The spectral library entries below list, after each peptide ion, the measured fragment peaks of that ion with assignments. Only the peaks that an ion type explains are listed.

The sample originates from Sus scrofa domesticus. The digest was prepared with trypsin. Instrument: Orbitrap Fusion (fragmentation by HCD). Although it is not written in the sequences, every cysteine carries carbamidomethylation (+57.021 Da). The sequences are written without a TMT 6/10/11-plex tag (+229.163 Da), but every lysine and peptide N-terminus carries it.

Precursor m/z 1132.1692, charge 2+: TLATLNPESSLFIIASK
* 120.0805:52 [imm(F)]
* 212.1028:27 [internal NP]
* 227.1018:129 [internal PE]
* 230.1696:685 [intact tag]
* 261.1583:34 [internal LF]
* 286.1754:25 [internal LAT]
* 296.1237:74 [internal PES-H2O]
* 303.2226:126 [a1]
* 314.1339:77 [internal PES]
* 331.2173:485 [b1]
* 376.2751:380 [y1]
* 401.1651:22 [internal PESS]
* 416.3066:142 [a2]
* 426.2904:57 [b2-H2O]
* 435.2231:27 [internal SSLF]
* 444.3011:563 [b2]
* 454.2293:28 [internal LNPE]
* 461.2738:23 [internal SLFI]
* 463.3070:492 [y2]
* 487.3438:108 [a3]
* 497.3265:24 [b3-H2O]
* 515.3381:634 [b3]
* 534.3441:580 [y3]
* 588.3907:124 [a4]
* 598.3750:164 [b4-H2O]
* 616.3855:828 [b4]
* 629.4183:24 [y4-H2O]
* 647.4272:483 [y4]
* 661.3190:92 [internal PESSLF]
* 701.4743:120 [a5]
* 711.4594:202 [b5-H2O]
* 729.4691:574 [b5]
* 760.5109:264 [y5]
* 815.5184:115 [a6]
* 825.4981:55 [b6-H2O]
* 843.5113:999 [b6]
* 907.5796:193 [y6]
* 1020.6616:95 [y7]
* 1069.6067:66 [b8]
* 1107.6960:69 [y8]
* 1123.1556:58 [p-H2O++]
* 1123.6589:120 [p-NH3++]
* 1156.6334:31 [b9]
* 1194.7256:75 [y9]
* 1225.6558:36 [b10-H2O]
* 1243.6646:40 [b10]
* 1338.7402:43 [b11-H2O]
* 1339.7258:25 [b11-NH3]
* 1420.8207:175 [y11]
* 1534.8663:51 [y12]
Confidence: 99%

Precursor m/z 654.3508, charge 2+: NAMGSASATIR
* 158.0923:154 [y1-NH3]
* 175.1187:910 [y1]
* 187.1437:138 [internal TI-CO]
* 215.1383:55 [internal TI]
* 230.1699:999 [intact tag]
* 242.1126:67 [internal SAT-H2O]
* 260.1238:42 [internal SAT]
* 271.1760:102 [y2-NH3]
* 288.2028:78 [y2]
* 316.2180:146 [a1]
* 344.2127:469 [b1]
* 372.2237:86 [y3-NH3]
* 387.2551:195 [a2]
* 389.2499:51 [y3]
* 415.2498:342 [b2]
* 460.2883:62 [y4]
* 518.2947:66 [a3]
* 546.2898:240 [b3]
* 603.3112:169 [b4]
* 618.3575:49 [y6]
* 645.3442:268 [p-H2O++]
* 645.8390:339 [p-NH3++]
* 662.3452:68 [a5]
* 672.3323:79 [b5-H2O]
* 690.3428:246 [b5]
* 705.3874:52 [y7]
* 733.3835:66 [a6]
* 743.3649:37 [b6-H2O]
* 761.3791:330 [b6]
* 762.4039:300 [y8]
* 830.4008:139 [b7-H2O]
* 848.4101:279 [b7]
* 891.4503:68 [a8]
* 893.4485:329 [y9]
* 901.4388:91 [b8-H2O]
* 919.4478:242 [b8]
* 964.4849:301 [y10]
* 992.4988:45 [a9]
* 1002.4838:179 [b9-H2O]
* 1020.4948:296 [b9]
Confidence: 99%

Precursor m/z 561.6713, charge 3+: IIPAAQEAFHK
* 101.0708:111 [imm(Q)]
* 102.0549:98 [imm(E)]
* 110.0712:475 [imm(H)]
* 120.0807:273 [imm(F)]
* 141.1020:39 [internal PA-CO]
* 169.0968:60 [internal PA]
* 200.1026:86 [internal AQ]
* 230.1699:966 [intact tag]
* 240.0975:39 [internal QE-H2O]
* 240.1341:61 [internal PAA]
* 257.1707:537 [y2++]
* 258.1082:74 [internal QE]
* 285.1342:56 [internal FH]
* 315.2589:135 [a1]
* 329.1452:48 [internal AQE]
* 330.7048:111 [y3++]
* 343.2539:381 [b1]
* 359.2486:28 [y1-NH3]
* 366.2235:39 [y4++]
* 368.1927:62 [internal PAAQ]
* 376.2753:999 [y1]
* 421.7398:28 [y5-H2O++]
* 428.3433:56 [a2]
* 456.3378:939 [b2]
* 497.2352:39 [internal PAAQE]
* 513.3340:659 [y2]
* 553.3903:47 [b3]
* 596.4326:85 [a4]
* 614.3369:42 [y9++]
* 624.4271:795 [b4]
* 660.4019:287 [y3]
* 667.4690:94 [a5]
* 695.4640:485 [b5]
* 731.4381:205 [y4]
* 795.5264:27 [a6]
* 823.5208:159 [b6]
* 842.4694:39 [y5-H2O]
* 860.4805:104 [y5]
* 952.5632:102 [b7]
* 1023.6003:84 [b8]
Confidence: 99%

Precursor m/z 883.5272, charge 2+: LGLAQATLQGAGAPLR
* 101.0709:30 [imm(Q)]
* 158.0921:61 [y1-NH3]
* 175.1186:276 [y1]
* 230.1698:999 [intact tag]
* 242.1501:29 [internal GLA]
* 288.2028:35 [y2]
* 315.2591:106 [a1]
* 343.2540:137 [b1]
* 368.2294:100 [y3-NH3]
* 385.2545:39 [y3]
* 400.2750:141 [b2]
* 485.3649:87 [a3]
* 513.3590:138 [b3]
* 584.3949:84 [b4]
* 641.3737:50 [y7]
* 712.4554:84 [b5]
* 783.4912:69 [b6]
* 866.5296:31 [b7-H2O]
* 874.5230:35 [p-H2O++]
* 983.5558:73 [y10]
* 1054.5996:86 [y11]
* 1182.6580:81 [y12]
* 1253.6932:91 [y13]
* 1423.7988:70 [y15]
Confidence: 99%

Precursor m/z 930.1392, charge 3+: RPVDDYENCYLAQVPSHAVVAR
* 101.0709:30 [imm(Q)]
* 110.0711:69 [imm(H)]
* 133.0429:26 [imm(C(cam))]
* 136.0755:172 [imm(Y)]
* 175.1186:148 [y1]
* 200.1027:45 [internal AQ]
* 230.1699:195 [intact tag]
* 246.1557:40 [y2]
* 313.1863:22 [internal LAQ]
* 322.1504:23 [internal PSH]
* 324.1023:28 [internal CY]
* 326.6985:106 [y6++]
* 345.2227:30 [y3]
* 349.2136:75 [b4++]
* 370.2140:48 [y7++]
* 386.2710:101 [b1]
* 393.1877:78 [internal PSHA]
* 406.7268:237 [b5++]
* 418.7405:126 [y8++]
* 444.2931:53 [y4]
* 468.2747:32 [y9++]
* 488.2579:26 [b6++]
* 492.2562:81 [internal PSHAV]
* 515.3303:110 [y5]
* 552.7803:94 [b7++]
* 609.8005:100 [b8++]
* 652.3895:41 [y6]
* 680.3895:27 [b4-NH3]
* 681.3035:46 [b9-NH3++]
* 689.8162:480 [b9++]
* 697.4183:105 [b4]
* 739.4191:65 [y7]
* 762.8365:29 [b10-NH3++]
* 763.3395:34 [b10-NH3++ iso1]
* 771.3478:330 [b10++]
* 795.4171:40 [b5-NH3]
* 812.4455:117 [b5]
* 818.4657:26 [y8-H2O]
* 819.3772:44 [b11-NH3++]
* 819.4524:31 [y8-NH3]
* 827.8895:290 [b11++]
* 836.4730:999 [y8]
* 863.4081:189 [b12++]
* 927.4390:115 [b13++]
* 935.5407:190 [y9]
* 1046.5787:43 [y10-NH3]
* 1063.5996:146 [y10]
* 1104.5532:42 [b7]
* 1134.6359:190 [y11]
* 1218.5938:57 [b8]
* 1247.7227:76 [y12]
Confidence: 99%